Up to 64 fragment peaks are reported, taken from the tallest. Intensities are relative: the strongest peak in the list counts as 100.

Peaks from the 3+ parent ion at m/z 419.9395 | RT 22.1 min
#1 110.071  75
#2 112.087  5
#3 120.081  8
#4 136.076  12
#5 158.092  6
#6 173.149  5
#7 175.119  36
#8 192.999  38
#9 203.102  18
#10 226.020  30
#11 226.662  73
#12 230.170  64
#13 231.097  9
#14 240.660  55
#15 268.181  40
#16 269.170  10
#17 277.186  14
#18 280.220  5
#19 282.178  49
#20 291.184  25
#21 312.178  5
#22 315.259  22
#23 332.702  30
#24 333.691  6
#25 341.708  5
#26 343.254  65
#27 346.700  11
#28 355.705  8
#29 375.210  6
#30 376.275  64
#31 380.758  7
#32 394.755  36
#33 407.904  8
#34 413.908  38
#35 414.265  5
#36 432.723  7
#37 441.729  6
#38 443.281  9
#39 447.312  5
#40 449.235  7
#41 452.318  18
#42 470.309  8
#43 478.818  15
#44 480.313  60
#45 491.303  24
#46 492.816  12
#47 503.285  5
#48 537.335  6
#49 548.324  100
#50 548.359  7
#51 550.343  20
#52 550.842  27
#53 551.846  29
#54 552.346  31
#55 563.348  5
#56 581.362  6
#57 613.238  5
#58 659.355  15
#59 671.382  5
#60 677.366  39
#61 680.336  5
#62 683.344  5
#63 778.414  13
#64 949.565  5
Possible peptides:
1) [+229.1629]-K[+229.1629]SNPVVR	90%
Modified residues: a TMT 6/10/11-plex tag on the N-terminus and a TMT 6/10/11-plex tag on K1; Chemical formula: C50[13C]8H102N14[15N]2O14; Theoretical neutral mass: 1256.7971 Da; Intensity explained: 14%; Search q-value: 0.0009; Protein: NADH-cytochrome b5 reductase 3 (Cyb5r3, Q9DCN2); Precursor neutral mass: 1256.797 Da; Residues whose order the peaks leave open: S2-N3
Identified fragments: imm R-NH3 112.087, y1-NH3 158.092, y1 175.119, intact tag 230.170, b3 2+ 394.755, p-NH3 3+ 414.265, b4 2+ 443.281, y4 470.309, b5 2+ 492.816, y6 671.382

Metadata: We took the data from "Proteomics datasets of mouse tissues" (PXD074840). The sample comes from Mus musculus. Protease used: trypsin. The fragmentation method was HCD, and the measurements were made on Orbitrap Exploris 240.